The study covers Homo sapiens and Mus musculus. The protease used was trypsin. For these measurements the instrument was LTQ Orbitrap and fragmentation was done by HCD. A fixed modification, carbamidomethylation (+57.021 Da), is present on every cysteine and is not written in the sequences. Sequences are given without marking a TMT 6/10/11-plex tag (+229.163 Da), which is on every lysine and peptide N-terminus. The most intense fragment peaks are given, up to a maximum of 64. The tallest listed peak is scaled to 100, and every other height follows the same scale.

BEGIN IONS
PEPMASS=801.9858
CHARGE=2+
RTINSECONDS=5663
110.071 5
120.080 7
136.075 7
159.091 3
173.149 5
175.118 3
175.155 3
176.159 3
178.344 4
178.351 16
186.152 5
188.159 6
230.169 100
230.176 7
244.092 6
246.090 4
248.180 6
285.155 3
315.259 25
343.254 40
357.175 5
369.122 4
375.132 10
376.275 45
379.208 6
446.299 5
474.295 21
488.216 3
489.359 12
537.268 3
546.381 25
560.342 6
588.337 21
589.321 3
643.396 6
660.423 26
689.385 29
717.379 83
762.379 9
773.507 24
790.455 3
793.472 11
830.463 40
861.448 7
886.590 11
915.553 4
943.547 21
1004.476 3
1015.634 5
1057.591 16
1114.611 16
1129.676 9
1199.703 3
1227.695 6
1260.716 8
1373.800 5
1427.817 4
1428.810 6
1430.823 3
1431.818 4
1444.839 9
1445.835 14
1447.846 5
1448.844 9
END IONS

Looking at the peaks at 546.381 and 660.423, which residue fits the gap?
A residue mass of 114.043, that of asparagine (N), matches the observed gap of 114.042.

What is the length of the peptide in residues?
Length: 10 residues.

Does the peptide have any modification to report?
None.

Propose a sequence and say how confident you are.
LMNEILNGIK
Confidence in the match: 0.99

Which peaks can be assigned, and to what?
230.169 -> intact tag, 244.092 -> internal NE, 246.090 -> internal MN, 285.155 -> internal LNG, 315.259 -> a1, 343.254 -> b1, 357.175 -> internal NEI, 375.132 -> internal MNE, 376.275 -> y1, 446.299 -> a2, 474.295 -> b2, 488.216 -> internal MNEI, 489.359 -> y2, 546.381 -> y3, 560.342 -> a3, 588.337 -> b3, 643.396 -> y4-NH3, 660.423 -> y4, 689.385 -> a4, 717.379 -> b4, 773.507 -> y5, 793.472 -> prec-NH3++, 830.463 -> b5, 886.590 -> y6, 915.553 -> a6, 943.547 -> b6, 1015.634 -> y7, 1057.591 -> b7, 1114.611 -> b8, 1129.676 -> y8, 1199.703 -> a9, 1227.695 -> b9, 1260.716 -> y9